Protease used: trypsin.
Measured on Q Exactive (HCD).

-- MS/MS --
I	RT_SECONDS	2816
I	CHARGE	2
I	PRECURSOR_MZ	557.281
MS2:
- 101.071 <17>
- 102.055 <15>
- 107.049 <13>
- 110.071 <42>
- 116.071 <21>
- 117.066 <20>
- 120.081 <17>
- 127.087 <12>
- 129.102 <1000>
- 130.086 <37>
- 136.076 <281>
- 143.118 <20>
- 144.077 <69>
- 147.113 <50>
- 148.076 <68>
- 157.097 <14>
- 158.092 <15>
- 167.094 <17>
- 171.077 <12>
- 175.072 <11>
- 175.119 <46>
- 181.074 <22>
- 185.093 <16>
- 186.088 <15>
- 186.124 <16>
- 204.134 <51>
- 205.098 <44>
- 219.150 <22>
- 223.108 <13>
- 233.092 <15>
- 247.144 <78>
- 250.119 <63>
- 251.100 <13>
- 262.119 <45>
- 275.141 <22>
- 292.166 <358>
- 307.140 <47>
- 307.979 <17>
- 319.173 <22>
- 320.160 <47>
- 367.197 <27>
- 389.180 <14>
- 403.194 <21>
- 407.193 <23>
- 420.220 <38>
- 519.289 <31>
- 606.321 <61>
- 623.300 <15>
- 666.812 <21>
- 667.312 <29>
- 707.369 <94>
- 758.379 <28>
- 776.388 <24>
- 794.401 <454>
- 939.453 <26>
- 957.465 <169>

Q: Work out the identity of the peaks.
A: 175.12 -> y1 +R, 319.17 -> y3 +GS, 420.22 -> y4 +T, 519.29 -> y5 +V, 606.32 -> y6 +S, 707.37 -> y7 +T, 794.40 -> y8 +S, 957.47 -> y9 +Y, 157.10 -> b1 +(cam)-V, 320.16 -> b2 +Y, 407.19 -> b3 +S, 158.09 -> y1-NH3, 403.19 -> y4-NH3, 776.39 -> y8-H2O, 389.18 -> b3-H2O, 129.10 -> a1, 292.17 -> a2, 136.08 -> imm Y

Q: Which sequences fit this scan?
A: (cam)-VYSTSVTGSR, probability 0.85; or something else, probability 0.15

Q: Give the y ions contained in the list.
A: y1, y3, y4, y5, y6, y7, y8 and y9.

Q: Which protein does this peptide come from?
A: SH3 domain-binding glutamic acid-rich-like protein 3 (SH3BGRL3, Q9H299), residues 6 to 15.